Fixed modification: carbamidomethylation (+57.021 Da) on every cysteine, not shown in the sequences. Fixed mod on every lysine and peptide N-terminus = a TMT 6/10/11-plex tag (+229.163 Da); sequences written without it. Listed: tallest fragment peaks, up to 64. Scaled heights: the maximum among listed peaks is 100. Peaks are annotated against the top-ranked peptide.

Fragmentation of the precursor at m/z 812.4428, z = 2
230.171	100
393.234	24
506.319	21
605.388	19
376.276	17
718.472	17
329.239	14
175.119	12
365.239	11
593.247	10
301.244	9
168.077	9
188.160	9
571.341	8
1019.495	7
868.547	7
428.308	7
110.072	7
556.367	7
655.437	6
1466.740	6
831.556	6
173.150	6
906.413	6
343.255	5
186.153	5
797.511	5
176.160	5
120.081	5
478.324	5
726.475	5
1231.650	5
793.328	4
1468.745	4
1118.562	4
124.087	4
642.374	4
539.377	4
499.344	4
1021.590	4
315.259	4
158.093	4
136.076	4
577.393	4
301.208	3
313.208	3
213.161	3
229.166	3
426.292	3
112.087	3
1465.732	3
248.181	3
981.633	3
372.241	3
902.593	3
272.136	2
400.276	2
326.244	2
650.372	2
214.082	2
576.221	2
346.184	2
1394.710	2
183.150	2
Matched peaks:
mz,ion
112.087,imm(R-NH3)
136.076,imm(Y)
158.093,y1-NH3
175.119,y1
230.171,intact tag
272.136,y2-NH3
326.244,internal LVL
346.184,y3
365.239,a1
393.234,b1
478.324,a2
506.319,b2
576.221,y5-NH3
577.393,a3
593.247,y5
605.388,b3
718.472,b4
793.328,y7
831.556,b5
902.593,b6
906.413,y8
1019.495,y9
1118.562,y10
1231.650,y11
Proposed sequence: YLVLIAESCGNR
How sure: 99%
Alternative assignments: nothing close
PTMs: only the fixed ones; Formula: C68[13C]4H119N18[15N]O21S; Theoretical neutral mass: 1622.8653 Da; Error: +3.5 ppm; Matched intensity: 57%; Backbone bonds with an ion: 9 of 11; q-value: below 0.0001; Protein: Striated muscle-specific serine/threonine-protein kinase (Speg, Q62407); Residues: 3029-3040; Taxon: Mus musculus; Neutral mass: 1622.871 Da; Order not fixed by the main ion series: S8-C9, G10-N11

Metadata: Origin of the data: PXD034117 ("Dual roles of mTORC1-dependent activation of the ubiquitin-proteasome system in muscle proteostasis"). organism=Mus musculus. Sample conditions: material: skeletal muscle. Protease: trypsin. Note that the instrument was Q Exactive HF.